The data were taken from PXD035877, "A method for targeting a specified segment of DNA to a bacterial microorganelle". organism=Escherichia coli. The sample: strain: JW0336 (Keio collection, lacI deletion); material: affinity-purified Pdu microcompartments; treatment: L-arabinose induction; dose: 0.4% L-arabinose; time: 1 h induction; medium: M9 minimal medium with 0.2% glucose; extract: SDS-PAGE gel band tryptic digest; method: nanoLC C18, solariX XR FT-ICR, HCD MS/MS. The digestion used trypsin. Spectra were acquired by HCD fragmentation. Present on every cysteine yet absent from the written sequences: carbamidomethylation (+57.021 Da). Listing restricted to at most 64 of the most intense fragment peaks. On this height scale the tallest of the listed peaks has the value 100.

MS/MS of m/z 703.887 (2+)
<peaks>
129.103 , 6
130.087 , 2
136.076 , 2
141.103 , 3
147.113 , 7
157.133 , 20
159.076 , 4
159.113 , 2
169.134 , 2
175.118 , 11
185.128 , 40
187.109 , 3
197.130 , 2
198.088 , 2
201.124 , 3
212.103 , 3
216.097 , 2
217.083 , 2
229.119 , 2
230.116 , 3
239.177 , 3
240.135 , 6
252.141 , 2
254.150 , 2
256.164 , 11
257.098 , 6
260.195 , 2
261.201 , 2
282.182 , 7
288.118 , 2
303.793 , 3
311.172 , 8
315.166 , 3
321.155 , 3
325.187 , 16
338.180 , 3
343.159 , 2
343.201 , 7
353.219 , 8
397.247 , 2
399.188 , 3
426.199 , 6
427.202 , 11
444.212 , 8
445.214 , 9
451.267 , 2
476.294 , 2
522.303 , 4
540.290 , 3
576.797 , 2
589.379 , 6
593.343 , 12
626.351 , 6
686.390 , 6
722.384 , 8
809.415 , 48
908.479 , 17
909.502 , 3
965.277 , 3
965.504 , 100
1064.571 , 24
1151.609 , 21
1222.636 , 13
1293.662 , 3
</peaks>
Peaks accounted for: y9 (965.504) | y7 (809.415) | b2 (185.128) | y10 (1064.571) | y11 (1151.609) | a2 (157.133) | y8 (908.479) | b4-H2O (325.187) | y12 (1222.636) | y5 (593.343) | y1 (175.118) | b3 (256.164) | y6 (722.384) | b4 (343.201) | y4 (522.303) | int AS (159.076) | int SV (187.109) | y13 (1293.662) | int ASVG (315.166) | y2 (338.180) | y2-NH3 (321.155) | int SV-CO (159.113) | int SE (217.083) | int SEA (288.118) | y3 (451.267) | Imm-Y (136.076)
Match: LAASVGVSEAALYR
Confidence: 99%
Formula: C62H103N17O20 | Intensity explained: 70% | From protein: Nucleoid occlusion factor SlmA (slmA, Q8X580) | Protein positions: 37-50 | Neutral mass: 1405.759 Da | Residues whose order the peaks leave open: none